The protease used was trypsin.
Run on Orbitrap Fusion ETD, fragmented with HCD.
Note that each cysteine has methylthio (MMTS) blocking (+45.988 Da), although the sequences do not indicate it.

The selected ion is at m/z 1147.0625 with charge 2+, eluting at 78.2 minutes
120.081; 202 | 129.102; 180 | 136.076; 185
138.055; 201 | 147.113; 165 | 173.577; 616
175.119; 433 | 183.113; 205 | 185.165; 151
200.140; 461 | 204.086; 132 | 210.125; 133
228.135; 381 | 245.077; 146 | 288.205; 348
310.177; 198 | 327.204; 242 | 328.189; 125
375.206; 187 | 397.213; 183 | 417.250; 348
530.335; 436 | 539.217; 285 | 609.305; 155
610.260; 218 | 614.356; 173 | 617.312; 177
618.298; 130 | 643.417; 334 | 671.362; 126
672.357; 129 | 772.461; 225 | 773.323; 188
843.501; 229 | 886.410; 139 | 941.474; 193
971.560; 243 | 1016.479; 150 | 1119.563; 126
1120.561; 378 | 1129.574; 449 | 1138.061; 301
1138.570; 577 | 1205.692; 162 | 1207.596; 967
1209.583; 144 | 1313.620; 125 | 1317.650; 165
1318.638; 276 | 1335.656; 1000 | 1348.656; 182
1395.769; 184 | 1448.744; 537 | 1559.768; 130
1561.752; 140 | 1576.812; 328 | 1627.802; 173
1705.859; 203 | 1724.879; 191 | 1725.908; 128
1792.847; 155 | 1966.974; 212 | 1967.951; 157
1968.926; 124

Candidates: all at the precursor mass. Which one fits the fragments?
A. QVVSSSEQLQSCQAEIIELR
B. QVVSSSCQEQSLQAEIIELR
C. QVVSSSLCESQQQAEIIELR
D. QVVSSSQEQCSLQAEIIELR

Option A, QVVSSSEQLQSCQAEIIELR.

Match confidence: firm
What each peak is: 1335.656 y11, 1207.596 y10, 1138.570 precursor-NH3²⁺, 1448.744 y12, 200.140 a2, 530.335 y4, 175.119 y1, 228.135 b2, 1120.561 y9, 288.205 y2, 417.250 y3, 643.417 y5, 1576.812 y13, 1138.061 precursor-H2O²⁺, 1318.638 y11-NH3, 971.560 y8, 327.204 b3, 843.501 y7, 772.461 y6, 1966.974 y17, 1705.859 y14, 310.177 b3-NH3, 941.474 b9-NH3, 397.213 b4-NH3, 1317.650 y11-H2O, 1792.847 y15, 210.125 b2-H2O, 1559.768 y13-NH3